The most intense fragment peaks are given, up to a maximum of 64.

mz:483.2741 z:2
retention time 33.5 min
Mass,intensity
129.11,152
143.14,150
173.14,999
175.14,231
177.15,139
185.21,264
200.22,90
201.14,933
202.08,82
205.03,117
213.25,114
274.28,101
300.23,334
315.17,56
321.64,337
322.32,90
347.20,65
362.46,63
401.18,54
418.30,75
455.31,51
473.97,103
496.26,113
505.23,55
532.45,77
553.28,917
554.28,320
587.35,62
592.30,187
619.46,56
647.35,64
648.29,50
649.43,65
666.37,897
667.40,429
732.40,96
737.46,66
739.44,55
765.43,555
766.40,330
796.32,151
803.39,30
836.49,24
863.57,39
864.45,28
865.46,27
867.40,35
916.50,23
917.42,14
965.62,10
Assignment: SLVLGGTYR (very strong, 99%)
Mods: none
Chemical formula: C43H72N12O13
Theoretical neutral mass: 964.5342 Da
Bond coverage: 5 of 8
From protein: F-box/LRR-repeat protein 12 (FBXL12, Q9NXK8)
Location: 180-188
Peak assignments:
173.14	a2
175.14	y1
201.14	b2
300.23	b3
496.26	y4
553.28	y5
554.28	y5+i
649.43	y6-NH3
666.37	y6
667.40	y6+i
765.43	y7
766.40	y7+i

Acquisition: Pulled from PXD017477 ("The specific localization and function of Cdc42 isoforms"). The analysed material came from Homo sapiens. GFP-Trap pull-down from transfected HEK cell lysates, on-bead trypsin/LysC digestion, C18 StageTip desalting; nanoLC C18 50 cm, 100 min gradient, Orbitrap Fusion with HCD and ion-trap MS/MS; Sequest HT/Proteome Discoverer search results (.msf). Sample details: strain: HEK; material: cell lysate; extract: GFP-Trap immunoprecipitation, on-bead trypsin/LysC digest; time: 2 days after transfection. The digesting enzyme was trypsin. MS/MS on Orbitrap Fusion, fragmentation by HCD. Fragment masses are of low resolution, good to about 0.5 m/z.